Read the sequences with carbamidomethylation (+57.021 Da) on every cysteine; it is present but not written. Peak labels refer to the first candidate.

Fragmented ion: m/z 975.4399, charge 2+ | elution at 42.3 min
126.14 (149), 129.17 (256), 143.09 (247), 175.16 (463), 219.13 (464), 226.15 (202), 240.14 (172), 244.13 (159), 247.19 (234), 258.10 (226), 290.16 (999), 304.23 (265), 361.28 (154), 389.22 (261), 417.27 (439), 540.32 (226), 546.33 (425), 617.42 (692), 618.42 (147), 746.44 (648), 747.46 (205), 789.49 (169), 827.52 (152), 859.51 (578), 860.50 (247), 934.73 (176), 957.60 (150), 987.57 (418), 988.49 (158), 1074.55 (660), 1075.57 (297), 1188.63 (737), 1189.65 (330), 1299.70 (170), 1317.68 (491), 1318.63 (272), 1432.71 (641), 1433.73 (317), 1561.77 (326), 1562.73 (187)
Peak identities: {"y1 +R": 175.16, "y2 +E": 304.23, "y3 +I": 417.27, "y4 +E": 546.33, "y5 +A": 617.42, "y6 +E": 746.44, "y7 +L": 859.51, "y8 +Q": 987.57, "y9 +S": 1074.55, "y10 +N": 1188.63, "y11 +E": 1317.68, "y12 +D": 1432.71, "y13 +E": 1561.77, "b2 +AA": 143.09, "b3 +M[+15.9949]": 290.16, "b4 +V": 389.22, "y11-H2O": 1299.70, "b2-NH3": 126.14, "a4": 361.28, "y5 iso1": 618.42, "y6 iso1": 747.46, "y7 iso1": 860.50, "y8 iso1": 988.49, "y9 iso1": 1075.57, "y10 iso1": 1189.65, "y11 iso1": 1318.63, "y12 iso1": 1433.73, "y13 iso1": 1562.73}
Candidates:
#1 AAM[+15.9949]VEDENSQLEAEIER, very high
Modifications: oxidation on M3
Chemical formula: C78H128N22O34S
Mass error: -1.6 ppm
Backbone bonds with an ion: 15 of 16
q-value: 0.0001
Organism: Exaiptasia diaphana

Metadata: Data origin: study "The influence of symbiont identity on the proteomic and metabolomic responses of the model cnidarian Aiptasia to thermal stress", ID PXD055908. The sample analysed here came from Exaiptasia diaphana. Conditions of this sample: material: host tissue fraction (symbionts removed). Proteins were proteolysed with trypsin. Spectra were acquired by HCD fragmentation; the instrument was Orbitrap Fusion Lumos. Fragment m/z values are accurate only to about 0.5.